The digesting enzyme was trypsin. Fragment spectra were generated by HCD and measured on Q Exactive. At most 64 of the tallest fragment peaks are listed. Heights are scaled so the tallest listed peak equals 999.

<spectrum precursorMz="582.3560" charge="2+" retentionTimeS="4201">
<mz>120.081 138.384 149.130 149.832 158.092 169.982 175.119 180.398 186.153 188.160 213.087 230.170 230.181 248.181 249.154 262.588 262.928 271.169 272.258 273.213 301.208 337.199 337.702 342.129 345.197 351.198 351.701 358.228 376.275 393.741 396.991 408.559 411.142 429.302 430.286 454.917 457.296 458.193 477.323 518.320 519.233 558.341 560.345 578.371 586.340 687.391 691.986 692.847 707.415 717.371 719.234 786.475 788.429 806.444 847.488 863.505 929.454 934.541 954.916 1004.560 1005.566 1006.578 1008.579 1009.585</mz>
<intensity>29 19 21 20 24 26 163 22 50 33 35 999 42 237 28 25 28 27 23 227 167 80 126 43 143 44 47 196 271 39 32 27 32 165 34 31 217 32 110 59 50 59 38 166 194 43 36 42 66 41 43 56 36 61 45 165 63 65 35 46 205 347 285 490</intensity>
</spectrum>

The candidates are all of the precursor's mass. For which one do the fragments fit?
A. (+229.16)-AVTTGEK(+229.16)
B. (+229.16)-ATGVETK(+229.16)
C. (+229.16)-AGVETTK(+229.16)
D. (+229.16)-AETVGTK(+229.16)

Answer C: (+229.16)-AGVETTK(+229.16). Number of matched b and y ions: 4 for A, 7 for B, 11 for C and 6 for D.

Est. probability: 99%
Peak labels: 230.170 cleaved tag, 273.213 a_1, 301.208 b_1, 358.228 b_2, 376.275 y_1, 429.302 a_3, 457.296 b_3, 477.323 y_2, 578.371 y_3, 586.340 b_4, 687.391 b_5, 707.415 y_4, 788.429 b_6, 863.505 y_6